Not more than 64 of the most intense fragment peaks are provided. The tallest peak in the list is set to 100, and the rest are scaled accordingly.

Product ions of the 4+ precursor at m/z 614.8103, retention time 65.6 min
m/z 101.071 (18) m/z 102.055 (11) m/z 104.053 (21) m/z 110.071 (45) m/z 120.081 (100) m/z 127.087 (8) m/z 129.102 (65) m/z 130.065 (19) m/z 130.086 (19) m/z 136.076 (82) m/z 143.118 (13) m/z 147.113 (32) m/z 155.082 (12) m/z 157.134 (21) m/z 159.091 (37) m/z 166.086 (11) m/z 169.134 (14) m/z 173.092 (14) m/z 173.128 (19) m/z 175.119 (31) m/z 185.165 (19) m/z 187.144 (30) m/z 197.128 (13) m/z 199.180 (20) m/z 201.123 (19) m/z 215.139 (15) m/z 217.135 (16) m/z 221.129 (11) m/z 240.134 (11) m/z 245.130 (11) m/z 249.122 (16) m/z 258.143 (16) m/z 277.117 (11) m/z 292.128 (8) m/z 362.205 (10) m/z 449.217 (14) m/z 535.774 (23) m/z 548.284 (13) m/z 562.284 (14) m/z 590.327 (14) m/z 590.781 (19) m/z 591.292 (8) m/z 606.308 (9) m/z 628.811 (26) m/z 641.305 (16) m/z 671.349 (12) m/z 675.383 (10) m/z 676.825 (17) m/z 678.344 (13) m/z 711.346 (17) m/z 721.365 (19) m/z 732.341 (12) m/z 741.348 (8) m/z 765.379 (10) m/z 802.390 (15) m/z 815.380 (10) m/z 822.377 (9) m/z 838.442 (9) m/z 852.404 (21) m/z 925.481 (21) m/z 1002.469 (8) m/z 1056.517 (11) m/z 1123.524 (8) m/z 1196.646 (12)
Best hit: GPVHIVHSENWVVYQYWNTK - 99%
PTMs: none | Formula: C116H162N30O30 | Precursor mass error: +1.9 ppm | Intensity explained: 39% | Cleavages seen: 10 of 19 | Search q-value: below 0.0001 | Taxon: Homo sapiens | Order not shown by the fragments: G1-P2, V3-S8, E9-N10, Y14-Q15, N18-T19
What each peak is:
147.113: y1
362.205: y3
548.284: y4
711.346: y5
1002.469: y7
815.380: y12^2+
155.082: b2
535.774: b10^2+
628.811: b11^2+
678.344: b12^2+
129.102: y1-18
130.086: y1-17
173.092: y3-17^2+
822.377: y6-17
127.087: a2
101.071: imm. Q
102.055: imm. E
110.071: imm. H
136.076: imm. Y
159.091: imm. W

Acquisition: The analysed material came from Homo sapiens. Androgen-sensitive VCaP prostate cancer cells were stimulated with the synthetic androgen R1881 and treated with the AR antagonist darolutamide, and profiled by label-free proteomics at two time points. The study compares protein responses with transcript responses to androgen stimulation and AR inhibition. Conditions of this sample: strain: VCaP; material: prostate cancer cell line. The proteins underwent trypsin digestion. How were the spectra acquired? On Q Exactive Plus, using HCD.